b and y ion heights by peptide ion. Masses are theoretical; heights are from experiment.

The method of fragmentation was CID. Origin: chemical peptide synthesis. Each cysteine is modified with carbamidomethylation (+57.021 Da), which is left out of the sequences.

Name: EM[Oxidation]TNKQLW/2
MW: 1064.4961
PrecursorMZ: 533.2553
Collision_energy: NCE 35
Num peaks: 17
205.10 56 y1
277.09 42 b2
287.67 2 y4++
310.64 2 b5++
344.69 3 y5++
378.13 11 b3
395.22 5 y6++
431.21 34 b7++
446.24 7 y3
468.73 12 y7++
492.18 8 b4
574.33 5 y4
620.27 3 b5
688.38 11 y5
789.43 71 y6
861.41 100 b7
936.46 7 y7

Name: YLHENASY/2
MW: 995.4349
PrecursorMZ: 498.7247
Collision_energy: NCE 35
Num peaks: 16
182.08 52 y1
269.11 35 y2
277.15 2 b2
340.15 2 y3
364.67 1 b6++
408.19 21 b7++
414.21 6 b3
417.19 7 y7++
454.19 2 y4
543.26 3 b4
583.24 2 y5
657.30 6 b5
720.29 4 y6
728.34 52 b6
815.37 100 b7
833.38 3 y7

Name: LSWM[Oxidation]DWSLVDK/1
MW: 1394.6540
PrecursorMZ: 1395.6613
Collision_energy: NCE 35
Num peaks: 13
474.29 4 y4
561.32 25 y5
649.27 9 b5
747.40 100 y6
835.34 17 b6
862.43 35 y7
922.38 4 b7
1009.47 9 y8
1035.46 21 b8
1134.53 45 b9
1195.55 20 y9
1249.56 43 b10
1282.58 4 y10

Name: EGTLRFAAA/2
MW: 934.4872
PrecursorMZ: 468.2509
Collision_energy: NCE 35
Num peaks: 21
161.09 31 y2
187.07 10 b2
232.13 6 y3
268.15 17 y5++
279.16 4 b5++
288.12 10 b3
324.70 4 y6++
352.69 6 b6++
375.22 17 y7++
379.20 83 y4
388.21 19 b7++
401.20 21 b4
423.73 100 b8++
535.30 23 y5
557.30 23 b5
648.38 19 y6
704.37 4 b6
749.43 4 y7
775.41 27 b7
806.45 2 y8
846.45 2 b8

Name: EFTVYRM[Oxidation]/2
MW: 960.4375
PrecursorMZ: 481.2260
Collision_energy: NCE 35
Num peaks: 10
166.05 5 y1
277.12 7 b2
322.15 42 y2
343.17 14 y5++
378.17 3 b3
398.70 1 b6++
485.22 100 y3
584.29 20 y4
685.33 20 y5
796.40 4 b6

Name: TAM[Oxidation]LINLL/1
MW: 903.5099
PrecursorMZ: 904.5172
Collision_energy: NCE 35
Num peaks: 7
320.13 2 b3
433.21 6 b4
546.30 21 b5
585.40 2 y5
660.34 17 b6
732.43 5 y6
773.42 100 b7

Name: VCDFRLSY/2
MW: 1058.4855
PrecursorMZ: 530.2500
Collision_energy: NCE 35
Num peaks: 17
182.08 31 y1
260.11 26 b2
269.11 18 y2
339.66 2 b5++
375.13 11 b3
382.20 6 y3
396.20 4 b6++
439.71 87 b7++
480.72 33 y7++
522.20 13 b4
538.30 7 y4
678.30 9 b5
685.37 21 y5
791.39 15 b6
800.39 100 y6
878.42 39 b7
960.42 13 y7

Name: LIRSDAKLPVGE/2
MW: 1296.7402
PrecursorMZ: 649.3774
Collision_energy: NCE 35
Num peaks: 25
205.08 1 y2
227.18 2 b2
304.15 4 y3
357.21 2 y7++
383.28 6 b3
401.20 69 y4
449.28 5 b8++
470.31 4 b4
497.81 9 b9++
514.29 21 y5
536.29 4 y10++
547.34 43 b10++
575.85 41 b11++
585.34 65 b5
592.84 3 y11++
642.38 2 y6
656.37 8 b6
713.42 23 y7
784.47 37 b7
828.45 2 y8
897.55 100 b8
915.48 4 y9
994.60 3 b9
1071.58 3 y10
1150.69 2 b11

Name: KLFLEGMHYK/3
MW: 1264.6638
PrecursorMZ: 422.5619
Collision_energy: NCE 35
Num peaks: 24
147.11 5 y1
224.12 7 y3++
242.19 3 b2
289.64 4 y4++
310.18 16 y2
316.19 2 b5++
318.15 55 y5++
344.71 2 b6++
382.67 5 y6++
389.25 7 b3
439.22 8 y7++
447.24 14 y3
478.75 7 b8++
502.34 15 b4
512.75 44 y8++
560.29 15 b9++
569.29 100 y9++
578.28 5 y4
631.38 21 b5
635.30 30 y5
688.40 4 b6
764.34 12 y6
819.44 2 b7
877.42 9 y7

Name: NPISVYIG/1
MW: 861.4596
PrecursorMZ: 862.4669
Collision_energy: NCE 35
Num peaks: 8
325.19 12 b3
412.22 4 b4
511.29 16 b5
538.29 2 y5
651.37 1 y6
674.35 69 b6
748.42 4 y7
787.43 100 b7

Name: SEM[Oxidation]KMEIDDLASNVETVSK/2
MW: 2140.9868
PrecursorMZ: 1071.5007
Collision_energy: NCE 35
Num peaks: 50
333.21 1 y3
364.12 4 b3
434.26 16 y4
467.75 4 y9++
492.21 9 b4
524.29 8 y10++
548.22 3 b9++
563.30 14 y5
581.80 3 y11++
604.76 5 b10++
623.25 14 b5
639.31 4 y12++
640.28 6 b11++
662.37 11 y6
683.80 13 b12++
695.86 1 y13++
740.82 3 b13++
752.30 35 b6
760.38 6 y14++
776.41 20 y7
790.35 8 b14++
825.90 8 y15++
854.87 27 b15++
863.45 84 y8
865.38 52 b7
889.95 29 y16++
905.40 15 b16++
934.48 77 y9
954.93 16 b17++
963.46 92 y17++
980.41 68 b8
998.45 23 b18++
1027.98 43 y18++
1047.57 80 y10
1095.43 42 b9
1162.59 84 y11
1208.52 23 b10
1277.62 100 y12
1279.55 43 b11
1366.59 8 b12
1390.71 58 y13
1480.63 5 b13
1519.75 56 y14
1579.70 10 b14
1650.79 35 y15
1708.74 24 b15
1778.88 3 y16
1809.79 3 b16
1908.86 6 b17
1995.89 1 b18

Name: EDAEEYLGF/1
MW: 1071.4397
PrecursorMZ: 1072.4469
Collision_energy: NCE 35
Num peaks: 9
445.16 5 b4
499.26 5 y4
574.20 8 b5
628.30 4 y5
737.26 31 b6
757.34 2 y6
828.38 2 y7
850.35 100 b7
907.37 55 b8

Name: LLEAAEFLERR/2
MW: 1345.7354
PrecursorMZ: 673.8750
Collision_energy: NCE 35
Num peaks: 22
227.18 15 b2
331.22 47 y2
356.22 9 b3
360.71 13 y5++
425.23 7 y6++
427.26 9 b4
460.26 11 y3
496.27 100 y8++
498.29 9 b5
560.79 25 y9++
573.35 15 y4
617.33 29 y10++
627.33 15 b6
720.42 31 y5
774.40 15 b7
849.46 9 y6
887.49 15 b8
920.49 7 y7
991.53 5 y8
1016.53 13 b9
1120.57 5 y9
1172.63 42 b10

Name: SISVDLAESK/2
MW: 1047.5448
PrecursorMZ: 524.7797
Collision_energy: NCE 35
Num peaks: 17
201.12 19 b2
234.14 3 y2
288.16 4 b3
363.19 6 y3
387.22 2 b4
424.72 4 y8++
434.22 5 y4
481.26 3 y9++
502.25 5 b5
547.31 3 y5
615.33 2 b6
662.34 15 y6
686.37 4 b7
761.40 7 y7
815.41 4 b8
848.44 100 y8
902.45 1 b9